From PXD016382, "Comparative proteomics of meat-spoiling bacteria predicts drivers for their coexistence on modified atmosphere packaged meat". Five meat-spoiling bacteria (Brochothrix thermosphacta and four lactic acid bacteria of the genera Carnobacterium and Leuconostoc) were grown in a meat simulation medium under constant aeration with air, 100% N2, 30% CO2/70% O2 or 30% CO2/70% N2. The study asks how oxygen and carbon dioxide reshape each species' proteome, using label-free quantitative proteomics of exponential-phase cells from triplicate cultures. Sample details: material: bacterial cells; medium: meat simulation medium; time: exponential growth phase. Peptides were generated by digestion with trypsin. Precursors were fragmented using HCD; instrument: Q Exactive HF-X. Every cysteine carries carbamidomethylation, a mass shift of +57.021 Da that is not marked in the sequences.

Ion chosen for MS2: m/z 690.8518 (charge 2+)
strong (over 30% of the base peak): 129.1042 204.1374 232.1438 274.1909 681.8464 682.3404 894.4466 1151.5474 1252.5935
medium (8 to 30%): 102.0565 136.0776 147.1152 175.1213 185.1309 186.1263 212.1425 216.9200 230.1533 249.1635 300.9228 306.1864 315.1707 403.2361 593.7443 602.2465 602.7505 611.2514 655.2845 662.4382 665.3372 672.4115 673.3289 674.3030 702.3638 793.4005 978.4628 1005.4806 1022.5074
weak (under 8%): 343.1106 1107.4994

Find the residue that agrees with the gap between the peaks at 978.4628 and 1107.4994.
Observed difference: 129.0366. Matching residue: glutamate (E). Residue mass: 129.0426.

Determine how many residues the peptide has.
The peptide has 11 residues.

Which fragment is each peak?
175.1213,y1 +R
274.1909,y2 +V
403.2361,y3 +E
665.3372,y5 +FD
793.4005,y6 +Q
894.4466,y7 +T
1022.5074,y8 +Q
1151.5474,y9 +E
1252.5935,y10 +T
230.1533,b2 +KT
978.4628,b8
1107.4994,b9 +E
1005.4806,y8-NH3
212.1425,b2-H2O
681.8464,prec-H2O^2
682.3404,prec-NH3^2
102.0565,immonium E

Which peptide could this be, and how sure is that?
1) KTEQTQFDEVR, 0.99

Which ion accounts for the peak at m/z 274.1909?
m/z: 274.1909 | Ion: y2 | Description: the last 2 residues (VR), charge 1+